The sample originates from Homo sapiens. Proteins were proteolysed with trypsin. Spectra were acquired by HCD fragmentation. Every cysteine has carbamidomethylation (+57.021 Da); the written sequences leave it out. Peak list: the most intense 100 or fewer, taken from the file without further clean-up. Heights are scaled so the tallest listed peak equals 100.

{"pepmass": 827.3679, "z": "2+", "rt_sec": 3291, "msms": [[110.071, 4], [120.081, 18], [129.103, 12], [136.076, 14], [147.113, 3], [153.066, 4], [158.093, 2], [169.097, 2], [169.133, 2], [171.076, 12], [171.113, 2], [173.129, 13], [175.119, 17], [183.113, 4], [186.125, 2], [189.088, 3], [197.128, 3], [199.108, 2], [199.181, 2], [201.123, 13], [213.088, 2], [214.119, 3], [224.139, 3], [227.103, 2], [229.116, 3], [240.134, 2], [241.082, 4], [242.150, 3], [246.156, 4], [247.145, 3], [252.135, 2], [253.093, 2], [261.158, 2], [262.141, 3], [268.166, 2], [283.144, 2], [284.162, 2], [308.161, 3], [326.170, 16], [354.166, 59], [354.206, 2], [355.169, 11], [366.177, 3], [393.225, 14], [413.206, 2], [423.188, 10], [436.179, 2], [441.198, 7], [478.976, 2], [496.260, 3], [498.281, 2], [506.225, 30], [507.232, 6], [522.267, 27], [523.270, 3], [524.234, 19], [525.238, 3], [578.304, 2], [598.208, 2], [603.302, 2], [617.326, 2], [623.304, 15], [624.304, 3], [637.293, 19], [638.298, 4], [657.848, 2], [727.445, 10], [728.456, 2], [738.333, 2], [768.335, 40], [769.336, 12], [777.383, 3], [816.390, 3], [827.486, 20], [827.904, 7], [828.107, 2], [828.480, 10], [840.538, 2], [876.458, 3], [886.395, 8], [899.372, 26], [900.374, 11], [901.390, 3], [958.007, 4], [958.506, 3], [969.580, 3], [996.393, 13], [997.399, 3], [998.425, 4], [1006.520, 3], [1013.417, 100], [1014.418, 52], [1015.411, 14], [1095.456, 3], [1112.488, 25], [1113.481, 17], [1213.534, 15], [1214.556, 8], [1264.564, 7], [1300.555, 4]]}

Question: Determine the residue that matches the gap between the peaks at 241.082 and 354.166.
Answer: The residue matching the gap of 113.084 is leucine or isoleucine (L/I), residue mass 113.084.

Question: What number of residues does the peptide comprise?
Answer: It contains 14 residues.

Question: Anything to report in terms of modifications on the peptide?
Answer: Yes, the peptide bears cyclisation to pyroglutamate on the N-terminus.

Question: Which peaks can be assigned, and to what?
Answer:
- 175.119: y1 +R
- 246.156: y2 +A
- 393.225: y3 +F
- 522.267: y4 +E
- 637.293: y5 +D
- 768.335: y6 +M
- 899.372: y7 +M
- 1013.417: y8 +N
- 1112.488: y9 +V
- 1213.534: y10 +T
- 1300.555: y11 +S
- 241.082: b2 +[Gln->pyro-Glu]-QE
- 354.166: b3 +L
- 441.198: b4 +S
- 886.395: b8
- 158.093: y1-NH3
- 996.393: y8-NH3
- 1095.456: y9-NH3
- 423.188: b4-H2O
- 524.234: b5-H2O
- 623.304: b6-H2O
- 738.333: b7-NH3
- 213.088: a2
- 326.170: a3
- 171.076: internal ST-H2O
- 173.129: internal LS-CO
- 183.113: internal LS-H2O
- 186.125: internal VN-CO
- 189.088: internal ST
- 201.123: internal LS
- 214.119: internal VN
- 120.081: immonium F
- 355.169: b3 13C
- 523.270: y4 13C
- 525.238: b5-H2O 13C
- 624.304: b6-H2O 13C
- 638.298: y5 13C
- 769.336: y6 13C
- 900.374: y7 13C
- 997.399: y8-NH3 13C
- 1014.418: y8 13C

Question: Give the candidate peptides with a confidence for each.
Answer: [Gln->pyro-Glu]-QELSTVNMMDEFAR
P(correct): 99%

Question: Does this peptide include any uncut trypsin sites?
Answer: Zero missed sites.